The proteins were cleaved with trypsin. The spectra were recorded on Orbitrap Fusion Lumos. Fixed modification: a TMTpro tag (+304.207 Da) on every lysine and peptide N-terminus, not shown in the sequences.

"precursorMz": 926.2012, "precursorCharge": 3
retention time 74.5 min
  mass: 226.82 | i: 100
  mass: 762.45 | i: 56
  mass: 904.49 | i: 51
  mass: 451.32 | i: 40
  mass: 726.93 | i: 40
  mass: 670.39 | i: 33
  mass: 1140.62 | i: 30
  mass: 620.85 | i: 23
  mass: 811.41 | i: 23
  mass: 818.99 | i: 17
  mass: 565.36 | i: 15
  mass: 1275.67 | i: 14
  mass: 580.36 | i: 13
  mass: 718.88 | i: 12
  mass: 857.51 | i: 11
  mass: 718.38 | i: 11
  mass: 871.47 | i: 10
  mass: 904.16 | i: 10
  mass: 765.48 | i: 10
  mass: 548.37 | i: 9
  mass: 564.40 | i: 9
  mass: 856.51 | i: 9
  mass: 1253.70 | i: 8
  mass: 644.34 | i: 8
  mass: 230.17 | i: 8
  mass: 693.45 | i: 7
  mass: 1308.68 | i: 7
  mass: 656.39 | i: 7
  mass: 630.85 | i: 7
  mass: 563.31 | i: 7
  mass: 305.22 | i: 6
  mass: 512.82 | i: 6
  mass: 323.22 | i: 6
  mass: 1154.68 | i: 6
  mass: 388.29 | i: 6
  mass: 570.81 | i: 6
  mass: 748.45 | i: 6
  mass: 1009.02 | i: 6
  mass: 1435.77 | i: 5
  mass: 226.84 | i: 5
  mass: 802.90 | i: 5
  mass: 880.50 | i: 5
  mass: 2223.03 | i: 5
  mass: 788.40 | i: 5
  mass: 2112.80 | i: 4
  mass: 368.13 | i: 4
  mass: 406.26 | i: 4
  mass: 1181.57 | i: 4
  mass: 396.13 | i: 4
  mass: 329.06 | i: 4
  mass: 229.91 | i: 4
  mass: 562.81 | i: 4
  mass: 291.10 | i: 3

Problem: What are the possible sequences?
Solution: ATKDSEVIALPYDSLNK, 99%

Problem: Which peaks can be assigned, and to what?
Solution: 762.45: b9(2+), 451.32: y1, 726.93: b8(2+), 670.39: b7(2+), 1140.62: y7, 620.85: b6(2+), 818.99: b10(2+), 565.36: y2, 765.48: y4, 1253.70: y8, 305.22: cleaved tag, 512.82: b4(2+), 570.81: y7(2+), 748.45: y4-NH3, 880.50: y5

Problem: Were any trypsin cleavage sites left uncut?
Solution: The count is 1, after K3.

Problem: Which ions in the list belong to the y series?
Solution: y1, y2, y4, y5, y7 and y8.